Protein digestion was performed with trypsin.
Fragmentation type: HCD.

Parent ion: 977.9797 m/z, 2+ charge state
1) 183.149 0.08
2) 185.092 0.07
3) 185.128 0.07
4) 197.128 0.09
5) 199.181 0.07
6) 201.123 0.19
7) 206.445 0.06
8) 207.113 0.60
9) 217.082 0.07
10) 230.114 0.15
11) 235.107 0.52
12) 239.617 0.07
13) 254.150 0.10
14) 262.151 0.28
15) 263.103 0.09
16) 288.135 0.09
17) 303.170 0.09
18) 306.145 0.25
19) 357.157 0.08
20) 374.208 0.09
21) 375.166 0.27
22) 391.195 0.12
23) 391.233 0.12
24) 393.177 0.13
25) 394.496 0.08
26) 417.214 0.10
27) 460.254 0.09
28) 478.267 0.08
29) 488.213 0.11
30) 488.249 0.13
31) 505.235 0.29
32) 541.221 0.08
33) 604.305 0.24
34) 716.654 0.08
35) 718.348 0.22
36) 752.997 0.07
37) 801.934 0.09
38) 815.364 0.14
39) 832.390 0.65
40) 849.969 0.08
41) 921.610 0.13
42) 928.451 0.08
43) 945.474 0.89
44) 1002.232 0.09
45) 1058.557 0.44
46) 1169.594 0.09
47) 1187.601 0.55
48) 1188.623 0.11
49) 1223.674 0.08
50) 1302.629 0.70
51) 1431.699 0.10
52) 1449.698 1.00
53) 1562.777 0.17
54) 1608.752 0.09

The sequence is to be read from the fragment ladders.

The neutral mass of the precursor (m/z 977.9797, 2+) is 1953.945 Da.

Starting from water plus a proton (19.018), the y series reads from the C-terminus:
y2 262.151: +243.133 = perhaps D + K, or R + S (order unknown)
y3 391.195: +129.044 = E
y4 505.235: +114.040 = N
y5 604.305: +99.070 = V
y6 718.348: +114.043 = N
y7 832.390: +114.042 = N
y8 945.474: +113.084 = L/I
y9 1058.557: +113.083 = L/I
y10 1187.601: +129.044 = E
y11 1302.629: +115.028 = D
y12 1449.698: +147.069 = F
y13 1562.777: +113.079 = L/I
The gap from the last y ion to the whole peptide (MH+) is 392.18, which corresponds to an unassigned stretch

Take a proton (1.007) as the start and read the b series from the N-terminus:
b2 235.107: +234.100 = perhaps A + Y, or F + S, or H + P (order unknown)
b3 306.145: +71.038 = A
b4 393.177: +87.032 = S

These singly charged ions give only part of the sequence: (234.100 Da)ASLFDELLNNVNE(243.133 Da). I and L are not distinguished.

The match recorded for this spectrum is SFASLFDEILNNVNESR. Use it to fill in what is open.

234.100: SF, 234.100 by calculation
243.133: SR, 243.133 by calculation
Whole peptide: calculated 1953.943 Da, measured 1953.945.

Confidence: 99%
Fragment ions: 262.151 y2 +SR | 391.195 y3 +E | 505.235 y4 +N | 604.305 y5 +V | 718.348 y6 +N | 832.390 y7 +N | 945.474 y8 +L | 1058.557 y9 +I | 1187.601 y10 +E | 1302.629 y11 +D | 1449.698 y12 +F | 1562.777 y13 +L | 235.107 b2 +SF | 306.145 b3 +A | 393.177 b4 +S | 488.213 y4-NH3 | 815.364 y7-NH3 | 928.451 y8-NH3 | 1169.594 y10-H2O | 288.135 b3-H2O | 375.166 b4-H2O | 488.249 b5-H2O | 207.113 a2 | 201.123 int(SL) | 217.082 int(ES) | 263.103 int(FD)